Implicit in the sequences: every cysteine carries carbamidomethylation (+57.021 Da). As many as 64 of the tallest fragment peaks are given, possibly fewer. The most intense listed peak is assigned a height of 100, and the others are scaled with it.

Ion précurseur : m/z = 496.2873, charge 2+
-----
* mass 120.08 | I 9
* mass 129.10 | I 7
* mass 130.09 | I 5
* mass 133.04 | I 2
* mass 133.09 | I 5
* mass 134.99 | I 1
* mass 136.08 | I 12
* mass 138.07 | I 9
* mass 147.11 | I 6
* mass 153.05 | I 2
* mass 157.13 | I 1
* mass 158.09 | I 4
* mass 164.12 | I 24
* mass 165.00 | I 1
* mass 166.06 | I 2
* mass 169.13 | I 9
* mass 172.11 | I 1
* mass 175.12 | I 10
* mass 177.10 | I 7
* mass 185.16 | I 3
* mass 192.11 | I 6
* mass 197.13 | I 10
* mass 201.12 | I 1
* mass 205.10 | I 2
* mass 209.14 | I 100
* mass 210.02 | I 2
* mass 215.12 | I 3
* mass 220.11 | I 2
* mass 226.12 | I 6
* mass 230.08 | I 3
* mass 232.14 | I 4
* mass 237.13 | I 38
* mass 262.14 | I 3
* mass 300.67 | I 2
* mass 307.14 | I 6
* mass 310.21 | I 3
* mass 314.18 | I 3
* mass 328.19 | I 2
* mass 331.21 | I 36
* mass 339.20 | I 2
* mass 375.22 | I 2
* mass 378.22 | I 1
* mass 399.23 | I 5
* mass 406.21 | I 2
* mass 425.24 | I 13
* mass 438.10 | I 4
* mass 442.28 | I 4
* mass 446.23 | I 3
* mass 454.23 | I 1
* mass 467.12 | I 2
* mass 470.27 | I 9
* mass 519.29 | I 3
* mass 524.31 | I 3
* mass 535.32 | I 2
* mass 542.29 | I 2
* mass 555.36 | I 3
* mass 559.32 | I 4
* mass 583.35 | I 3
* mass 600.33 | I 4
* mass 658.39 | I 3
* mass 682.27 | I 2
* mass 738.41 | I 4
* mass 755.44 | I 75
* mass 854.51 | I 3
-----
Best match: HVPVLDVGR (99%)
Calculated monoisotopic mass: 990.5611 Da
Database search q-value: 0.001
Annotated peaks:
-----
* mass 120.08 | I 9 | label ?
* mass 129.10 | I 7 | label ?
* mass 130.09 | I 5 | label ?
* mass 133.04 | I 2 | label ?
* mass 133.09 | I 5 | label ?
* mass 134.99 | I 1 | label ?
* mass 136.08 | I 12 | label ?
* mass 138.07 | I 9 | label ?
* mass 147.11 | I 6 | label ?
* mass 153.05 | I 2 | label ?
* mass 157.13 | I 1 | label ?
* mass 158.09 | I 4 | label y1-NH3
* mass 164.12 | I 24 | label ?
* mass 165.00 | I 1 | label ?
* mass 166.06 | I 2 | label ?
* mass 169.13 | I 9 | label internal-VP-CO
* mass 172.11 | I 1 | label ?
* mass 175.12 | I 10 | label y1
* mass 177.10 | I 7 | label ?
* mass 185.16 | I 3 | label ?
* mass 192.11 | I 6 | label ?
* mass 197.13 | I 10 | label internal-VP
* mass 201.12 | I 1 | label ?
* mass 205.10 | I 2 | label ?
* mass 209.14 | I 100 | label a2
* mass 210.02 | I 2 | label ?
* mass 215.12 | I 3 | label y2-NH3
* mass 220.11 | I 2 | label ?
* mass 226.12 | I 6 | label ?
* mass 230.08 | I 3 | label ?
* mass 232.14 | I 4 | label y2
* mass 237.13 | I 38 | label b2
* mass 262.14 | I 3 | label ?
* mass 300.67 | I 2 | label ?
* mass 307.14 | I 6 | label ?
* mass 310.21 | I 3 | label internal-PVL
* mass 314.18 | I 3 | label y3-NH3
* mass 328.19 | I 2 | label internal-VLD
* mass 331.21 | I 36 | label y3
* mass 339.20 | I 2 | label ?
* mass 375.22 | I 2 | label ?
* mass 378.22 | I 1 | label y7 2+
* mass 399.23 | I 5 | label ?
* mass 406.21 | I 2 | label ?
* mass 425.24 | I 13 | label internal-PVLD
* mass 438.10 | I 4 | label ?
* mass 442.28 | I 4 | label ?
* mass 446.23 | I 3 | label y4
* mass 454.23 | I 1 | label ?
* mass 467.12 | I 2 | label ?
* mass 470.27 | I 9 | label ?
* mass 519.29 | I 3 | label ?
* mass 524.31 | I 3 | label internal-PVLDV
* mass 535.32 | I 2 | label ?
* mass 542.29 | I 2 | label y5-NH3
* mass 555.36 | I 3 | label ?
* mass 559.32 | I 4 | label y5
* mass 583.35 | I 3 | label ?
* mass 600.33 | I 4 | label ?
* mass 658.39 | I 3 | label y6
* mass 682.27 | I 2 | label ?
* mass 738.41 | I 4 | label y7-NH3
* mass 755.44 | I 75 | label y7
* mass 854.51 | I 3 | label y8
-----

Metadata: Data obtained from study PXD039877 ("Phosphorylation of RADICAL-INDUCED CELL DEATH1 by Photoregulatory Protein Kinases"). Sample source (organism): Arabidopsis thaliana. In vitro kinase assay with GST-RCD1 and GST-PPKs; SDS-PAGE, in-gel trypsin digestion, TiO2 phosphopeptide enrichment. Experimental condition: material: recombinant GST-RCD1 protein; treatment: in vitro kinase assay with GST-PPK4; extract: TiO2 phosphopeptide enrichment. Peptides were produced with trypsin as the protease. MS2 spectra: HCD, acquired on Q Exactive HF.